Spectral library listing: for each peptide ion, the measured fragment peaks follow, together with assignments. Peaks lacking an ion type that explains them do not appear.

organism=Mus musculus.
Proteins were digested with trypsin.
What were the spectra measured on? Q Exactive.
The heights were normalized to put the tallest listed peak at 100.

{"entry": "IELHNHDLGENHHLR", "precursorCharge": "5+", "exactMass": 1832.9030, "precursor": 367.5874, "mz": [175.119,213.135,215.139,252.109,281.664,288.203,338.685,407.254,423.204,425.262,431.718,488.262,493.570,504.195,545.777,562.320,676.364,845.400,862.428,1090.544], "i": [20,16,17,21,15,50,14,23,26,100,64,24,14,19,13,39,42,21,67,19], "assignment": ["y1","y3²⁺","a2","internal HN","y4²⁺","y2","y5²⁺","y3-H2O","y7-NH3²⁺","y3","y7²⁺","y8²⁺","y12³⁺","internal HNHD","y9²⁺","y4","y5","y7-NH3","y7","y9"]}
Match confidence: firm

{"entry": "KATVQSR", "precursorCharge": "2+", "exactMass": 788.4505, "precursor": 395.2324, "mz": [72.081,84.045,84.081,101.108,158.093,175.119,183.113,200.140,245.127,262.151,386.721,390.209,489.277,590.328,661.366], "i": [8,5,82,5,6,18,18,15,8,7,48,37,23,100,33], "assignment": ["immonium V","immonium Q-NH3","immonium K-NH3","a1","y1-NH3","y1","b2-NH3","b2","y2-NH3","y2","parent-NH3²⁺","y3","y4","y5","y6"]}
Match confidence: firm

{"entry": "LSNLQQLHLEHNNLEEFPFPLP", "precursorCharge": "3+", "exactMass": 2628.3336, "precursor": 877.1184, "mz": [714.371,762.885,771.395,819.424,827.936,883.945,892.458,934.506,947.970,956.980,1021.504,1030.513,1047.597,1079.039,1152.575,1176.637,1313.696,1427.735,1541.783,1654.863,1783.914,1912.954,2032.024,2060.016], "i": [6,7,27,6,22,13,42,12,26,100,21,50,9,11,5,16,13,11,13,11,13,20,9,19], "assignment": ["b12²⁺","b13-NH3²⁺","b13²⁺","b14-NH3²⁺","b14²⁺","b15-NH3²⁺","b15²⁺","b8","b16-H2O²⁺","b16²⁺","b17-H2O²⁺","b17²⁺","b9","b18²⁺","b19²⁺","b10","b11","b12","b13","b14","b15","b16","a17","b17"]}
Match confidence: firm

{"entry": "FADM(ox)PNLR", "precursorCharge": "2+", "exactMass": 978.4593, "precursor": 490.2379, "mz": [70.065,86.097,120.081,175.119,191.118,219.113,228.135,263.070,288.204,334.140,458.239,482.273,499.299,582.337,646.331,697.363,761.359,768.397], "i": [4,11,37,8,17,7,3,4,3,15,15,10,100,55,39,59,11,14], "assignment": ["immonium P","immonium L/I","immonium F","y1","a2","b2","internal NL","internal DM(ox)","y2","b3","parent-CH4SO²⁺","y4-NH3","y4","y5-CH4SO","y5","y6-CH4SO","y6","y7-CH4SO"]}
Match confidence: firm

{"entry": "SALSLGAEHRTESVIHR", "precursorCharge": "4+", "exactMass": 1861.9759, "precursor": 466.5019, "mz": [131.081,159.077,173.128,175.119,201.123,244.165,425.262,464.578,499.282,502.271,567.811,611.363,623.333,632.333,667.851,687.845,696.361,740.404,744.385,752.903,787.411,796.419,841.453,980.523], "i": [2,1,3,2,1,1,2,4,2,3,23,4,2,10,9,6,100,1,2,25,6,45,6,3], "assignment": ["a2","b2","internal LS-CO","y1","internal LS","a3","y3","y12³⁺","y8²⁺","y13³⁺","y9²⁺","y5","y10-H2O²⁺","y10²⁺","y11²⁺","y12-NH3²⁺","y12²⁺","y6","y13-NH3²⁺","y13²⁺","y14-H2O²⁺","y14²⁺","y7","y8-NH3"]}
Match confidence: firm